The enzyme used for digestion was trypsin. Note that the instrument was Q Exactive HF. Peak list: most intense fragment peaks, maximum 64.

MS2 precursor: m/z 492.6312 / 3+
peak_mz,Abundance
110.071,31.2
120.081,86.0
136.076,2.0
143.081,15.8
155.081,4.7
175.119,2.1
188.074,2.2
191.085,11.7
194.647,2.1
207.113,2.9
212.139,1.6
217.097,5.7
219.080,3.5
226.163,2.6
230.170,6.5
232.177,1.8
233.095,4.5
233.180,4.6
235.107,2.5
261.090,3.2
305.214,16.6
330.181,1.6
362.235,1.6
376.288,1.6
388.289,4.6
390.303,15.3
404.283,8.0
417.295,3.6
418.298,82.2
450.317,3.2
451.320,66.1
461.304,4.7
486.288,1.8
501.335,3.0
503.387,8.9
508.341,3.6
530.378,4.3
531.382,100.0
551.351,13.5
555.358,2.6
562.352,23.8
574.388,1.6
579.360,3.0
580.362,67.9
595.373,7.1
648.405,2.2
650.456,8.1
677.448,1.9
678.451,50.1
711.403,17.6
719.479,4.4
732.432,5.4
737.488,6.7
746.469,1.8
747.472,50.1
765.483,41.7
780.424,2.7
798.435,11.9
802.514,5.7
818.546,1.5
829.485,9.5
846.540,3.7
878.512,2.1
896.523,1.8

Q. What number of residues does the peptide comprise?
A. 7 residues.

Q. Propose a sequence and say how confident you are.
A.
  (+304.21)-LIFSMEK(+304.21) | 99%

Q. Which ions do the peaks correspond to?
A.
120.081 immonium F
191.085 SM-CO internal
207.113 FS-CO internal
217.097 FS-H2O internal
219.080 SM internal
226.163 y1++
233.095 ME-CO internal
235.107 FS internal
261.090 ME internal
305.214 tag ion
390.303 a1
418.298 b1
451.320 y1
503.387 a2
531.382 b2
562.352 y2-H2O
580.362 y2
650.456 a3
678.451 b3
711.403 y3
737.488 a4
747.472 b4-H2O
765.483 b4
780.424 y4-H2O
798.435 y4
878.512 b5-H2O
896.523 b5

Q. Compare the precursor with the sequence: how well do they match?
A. Calc. m/z 492.6311, error +0.2 ppm.

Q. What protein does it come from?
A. Protein odr-4 homolog (Odr4, A0A8I6AVP7), residues 111 to 117.

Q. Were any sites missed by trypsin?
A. None.

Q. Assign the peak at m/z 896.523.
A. It is b5 at m/z 896.523: the first 5 residues (LIFSM), charge 1+.